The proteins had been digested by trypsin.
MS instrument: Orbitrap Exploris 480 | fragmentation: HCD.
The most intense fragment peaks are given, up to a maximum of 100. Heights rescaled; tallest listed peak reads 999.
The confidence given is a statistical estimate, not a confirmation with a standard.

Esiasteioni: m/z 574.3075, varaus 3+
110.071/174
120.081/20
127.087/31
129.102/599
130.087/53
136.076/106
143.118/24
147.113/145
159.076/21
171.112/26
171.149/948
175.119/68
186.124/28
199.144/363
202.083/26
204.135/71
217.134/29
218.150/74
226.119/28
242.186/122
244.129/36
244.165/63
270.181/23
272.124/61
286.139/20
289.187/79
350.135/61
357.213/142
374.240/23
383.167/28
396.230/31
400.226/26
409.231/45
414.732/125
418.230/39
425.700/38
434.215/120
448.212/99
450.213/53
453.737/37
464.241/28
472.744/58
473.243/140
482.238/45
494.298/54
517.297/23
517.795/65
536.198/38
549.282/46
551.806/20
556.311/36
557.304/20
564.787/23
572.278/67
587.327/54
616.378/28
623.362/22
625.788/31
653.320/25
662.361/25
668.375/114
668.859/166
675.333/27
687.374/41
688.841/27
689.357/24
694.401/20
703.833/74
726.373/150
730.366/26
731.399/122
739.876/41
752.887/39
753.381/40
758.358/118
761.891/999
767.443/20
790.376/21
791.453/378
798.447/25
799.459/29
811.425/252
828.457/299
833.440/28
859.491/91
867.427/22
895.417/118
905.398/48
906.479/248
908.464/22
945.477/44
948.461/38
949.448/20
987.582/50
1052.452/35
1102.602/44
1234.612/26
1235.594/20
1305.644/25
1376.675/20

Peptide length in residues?
It contains 16 residues.

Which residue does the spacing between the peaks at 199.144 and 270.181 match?
The residue matching the gap of 71.037 is alanine (A), residue mass 71.037.

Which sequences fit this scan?
VVADYADKKDVVEAAK 99%

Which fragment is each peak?
129.102 = y1-H2O; 130.087 = y1-NH3; 136.076 = imm Y; 143.118 = int. VA-CO; 147.113 = y1; 171.112 = int. VA; 171.149 = a2; 199.144 = b2; 218.150 = y2; 242.186 = a3; 244.129 = int. DK; 270.181 = b3; 272.124 = int. EAA; 286.139 = int. VAD; 289.187 = y3; 350.135 = int. ADY; 418.230 = y4; 494.298 = y9^2+; 517.297 = y5; 551.806 = y10^2+; 587.327 = y11^2+; 668.859 = y12^2+; 726.373 = y13^2+; 731.399 = y7; 752.887 = y14-H2O^2+; 753.381 = y14-NH3^2+; 761.891 = y14^2+; 811.425 = y15^2+; 859.491 = y8; 987.582 = y9; 1102.602 = y10
Probable co-eluting peptide: QRGTEWHPGSNVGLGK [z=3] - 204.135 = y2; 374.240 = y4; 572.278 = b5; 758.358 = b6; 828.457 = y9; 895.417 = b7